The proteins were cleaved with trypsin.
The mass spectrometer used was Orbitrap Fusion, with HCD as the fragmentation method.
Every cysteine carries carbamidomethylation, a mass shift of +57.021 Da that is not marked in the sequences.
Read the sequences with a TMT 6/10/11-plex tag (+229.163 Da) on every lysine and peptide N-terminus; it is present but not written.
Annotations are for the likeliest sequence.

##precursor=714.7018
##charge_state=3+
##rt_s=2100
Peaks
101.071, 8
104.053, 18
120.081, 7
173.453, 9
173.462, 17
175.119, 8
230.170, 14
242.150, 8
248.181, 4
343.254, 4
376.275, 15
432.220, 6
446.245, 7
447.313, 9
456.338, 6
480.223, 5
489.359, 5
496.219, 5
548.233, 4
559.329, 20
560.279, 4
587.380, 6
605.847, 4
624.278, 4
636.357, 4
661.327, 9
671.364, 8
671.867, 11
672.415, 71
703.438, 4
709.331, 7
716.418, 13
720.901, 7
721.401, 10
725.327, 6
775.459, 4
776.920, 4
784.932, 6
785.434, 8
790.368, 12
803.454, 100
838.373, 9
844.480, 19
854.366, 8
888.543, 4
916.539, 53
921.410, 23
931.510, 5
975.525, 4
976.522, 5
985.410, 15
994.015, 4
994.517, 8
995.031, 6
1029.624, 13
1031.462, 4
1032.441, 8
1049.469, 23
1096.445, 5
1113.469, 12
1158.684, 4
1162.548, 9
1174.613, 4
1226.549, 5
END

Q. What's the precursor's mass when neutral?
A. 2141.084 Da [(m/z − 1.00728) × 3].

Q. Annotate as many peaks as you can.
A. {"175.119": "y1", "496.219": "y4", "624.278": "y5", "725.327": "y6", "854.366": "y7", "985.410": "y8", "1113.469": "y9", "1226.549": "y10", "446.245": "b2", "559.329": "b3", "672.415": "b4", "803.454": "b5", "916.539": "b6", "1029.624": "b7", "432.220": "y4-CH4SO", "560.279": "y5-CH4SO", "661.327": "y6-CH4SO", "790.368": "y7-CH4SO", "921.410": "y8-CH4SO", "1049.469": "y9-CH4SO", "1096.445": "y9-NH3", "548.233": "y9-H2O²⁺", "1162.548": "y10-CH4SO", "775.459": "a5", "888.543": "a6", "242.150": "int(IQ)", "101.071": "immonium Q", "104.053": "immonium M", "230.170": "whole tag"}

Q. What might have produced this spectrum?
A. SELLMIIQMETQSSM[Oxidation]R 0.98

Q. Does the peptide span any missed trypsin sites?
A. Count: 0.